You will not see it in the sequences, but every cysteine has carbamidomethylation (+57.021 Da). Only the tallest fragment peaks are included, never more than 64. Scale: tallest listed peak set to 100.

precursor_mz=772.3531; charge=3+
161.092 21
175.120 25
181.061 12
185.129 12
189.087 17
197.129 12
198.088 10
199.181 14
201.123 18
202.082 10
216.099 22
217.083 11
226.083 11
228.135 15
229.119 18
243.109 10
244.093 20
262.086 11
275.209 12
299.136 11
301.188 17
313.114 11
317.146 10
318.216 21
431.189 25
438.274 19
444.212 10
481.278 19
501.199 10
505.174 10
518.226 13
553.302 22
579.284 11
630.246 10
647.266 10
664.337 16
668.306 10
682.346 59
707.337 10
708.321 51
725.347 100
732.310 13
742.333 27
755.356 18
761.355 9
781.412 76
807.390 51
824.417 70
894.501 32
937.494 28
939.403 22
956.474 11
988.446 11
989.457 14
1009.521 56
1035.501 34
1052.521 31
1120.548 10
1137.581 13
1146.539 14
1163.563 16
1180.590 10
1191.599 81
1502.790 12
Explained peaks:
  318.216 y_2+ +K(carb)K
  481.278 y_3+ +Y
  725.347 y_5+ +ED
  824.417 y_6+ +V
  937.494 y_7+ +L
  1052.521 y_8+ +D
  1180.590 y_9+ +Q
  189.087 b_2+ +TS
  317.146 b_3+ +Q
  431.189 b_4+ +N
  518.226 b_5+ +S
  647.266 b_6+ +E
  988.446 b_9+ +LNN
  301.188 y_2-NH3+
  579.284 y_4-NH3+
  707.337 y_5-H2O+
  708.321 y_5-NH3+
  807.390 y_6-NH3+
  1035.501 y_8-NH3+
  1163.563 y_9-NH3+
  299.136 b_3-H2O+
  501.199 b_5-NH3+
  630.246 b_6-NH3+
  742.333 b_7-H2O+
  161.092 a_2+
  198.088 int. SQ-H2O
  201.123 int. DL-CO
  202.082 int. NS
  216.099 int. SQ
  217.083 int. SE
  228.135 int. LN
  229.119 int. DL
  243.109 int. QN
  244.093 int. QD
  262.086 int. NM(ox)
  444.212 int. NSEL
  505.174 int. NM(ox)QD
  989.457 b_9+ isotope
Candidates, best first:
1. TSQNSELNNM(ox)QDLVEDYK(carb)K 0.90
Chemical formula: C94H151N27O39S
Theoretical neutral mass: 2314.0383 Da
Share of listed intensity explained: 57%
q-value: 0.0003
Precursor neutral mass: 2314.037 Da

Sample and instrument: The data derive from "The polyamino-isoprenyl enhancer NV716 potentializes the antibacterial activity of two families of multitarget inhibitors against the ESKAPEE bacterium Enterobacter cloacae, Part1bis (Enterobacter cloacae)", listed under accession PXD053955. The sample material stems from Enterobacter cloacae. Digested with trypsin. The measurements were made on Q Exactive Plus. Processing: isotope clusters collapsed and converted to charge 1; other peaks left as measured.